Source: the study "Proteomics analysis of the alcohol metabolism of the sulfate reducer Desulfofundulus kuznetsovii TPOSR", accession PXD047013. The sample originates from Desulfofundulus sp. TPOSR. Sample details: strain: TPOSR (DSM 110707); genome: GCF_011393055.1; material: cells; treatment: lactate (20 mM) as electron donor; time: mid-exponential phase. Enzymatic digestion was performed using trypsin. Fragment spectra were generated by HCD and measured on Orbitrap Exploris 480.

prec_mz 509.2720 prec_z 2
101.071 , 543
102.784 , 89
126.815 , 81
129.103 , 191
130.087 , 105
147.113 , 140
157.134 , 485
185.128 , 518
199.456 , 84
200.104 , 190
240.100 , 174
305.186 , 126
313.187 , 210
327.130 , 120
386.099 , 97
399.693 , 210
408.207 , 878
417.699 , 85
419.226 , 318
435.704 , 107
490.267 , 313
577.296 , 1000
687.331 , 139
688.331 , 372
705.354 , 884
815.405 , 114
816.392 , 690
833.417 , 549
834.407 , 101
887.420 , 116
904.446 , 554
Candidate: LAQQSANSAK (confidence 99%)
PTMs: none | Molecular formula: C41H72N14O16 | Explained intensity: 88% | Backbone bonds with an ion: 8 of 9 | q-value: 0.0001 | Protein: Methyl-accepting chemotaxis protein (MCP) signalling domain-containing protein (SAMN02745219_00169, A0A1M6AJB6) | Precursor neutral mass: 1016.529 Da
Annotation: 147.11 [y1], 305.19 [y3], 419.23 [y4], 490.27 [y5], 577.30 [y6], 705.35 [y7], 833.42 [y8], 904.45 [y9], 185.13 [b2], 313.19 [b3], 129.10 [y1-H2O], 130.09 [y1-NH3], 687.33 [y7-H2O], 688.33 [y7-NH3], 815.41 [y8-H2O], 816.39 [y8-NH3], 408.21 [y8-H2O++], 887.42 [y9-NH3], 157.13 [a2], 200.10 [int AQ], 101.07 [immonium Q]